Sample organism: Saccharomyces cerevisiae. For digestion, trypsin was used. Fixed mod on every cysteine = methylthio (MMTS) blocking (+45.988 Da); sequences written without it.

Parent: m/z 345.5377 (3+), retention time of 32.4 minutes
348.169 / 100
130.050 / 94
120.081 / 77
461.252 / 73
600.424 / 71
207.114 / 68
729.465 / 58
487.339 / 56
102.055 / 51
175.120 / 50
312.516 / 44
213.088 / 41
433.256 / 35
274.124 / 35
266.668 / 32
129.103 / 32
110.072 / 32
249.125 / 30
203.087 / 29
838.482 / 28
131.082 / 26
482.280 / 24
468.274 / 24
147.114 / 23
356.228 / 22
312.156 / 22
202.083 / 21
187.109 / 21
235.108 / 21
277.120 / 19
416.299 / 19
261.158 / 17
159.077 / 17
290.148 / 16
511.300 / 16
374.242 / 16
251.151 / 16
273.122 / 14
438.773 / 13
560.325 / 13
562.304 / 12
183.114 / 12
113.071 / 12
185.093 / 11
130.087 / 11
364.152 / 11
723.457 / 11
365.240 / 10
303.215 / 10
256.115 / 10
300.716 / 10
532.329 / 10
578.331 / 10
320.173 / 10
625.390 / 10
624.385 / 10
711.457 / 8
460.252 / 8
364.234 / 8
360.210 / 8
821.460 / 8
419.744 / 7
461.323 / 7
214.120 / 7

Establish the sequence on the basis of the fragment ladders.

From precursor m/z 345.5377 and charge 3+, the neutral mass comes to 1033.591 Da.

y ladder from the C-terminus, baseline water + proton = 19.018:
y1 175.120: +156.102 = R
y2 303.215: +128.095 = K
y3 416.299: +113.084 = L/I
y4 487.339: +71.040 = A
y5 600.424: +113.085 = L/I
y6 729.465: +129.041 = E
Delta mass, final y ion to intact peptide (MH+): 305.13 = residues left unassigned

Partial sequence: [305.13]ELALKR. Leu and Ile weigh the same, so both are written L.

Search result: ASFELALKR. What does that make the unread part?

- ASF: calculated 305.138, observed 305.13
The whole peptide comes to 1033.592 Da, against 1033.591 measured.

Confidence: 0.99
Assignments: imm(E) = 102.055 | imm(F) = 120.081 | a2 = 131.082 | b2 = 159.077 | y1 = 175.120 | y5^2 = 300.716 | y2 = 303.215 | y6-18^2 = 356.228 | SFE internal = 364.152 | y6^2 = 365.240 | y3 = 416.299 | y7^2 = 438.773 | y8^2 = 482.280 | y4 = 487.339 | y5 = 600.424 | y6-18 = 711.457 | y6 = 729.465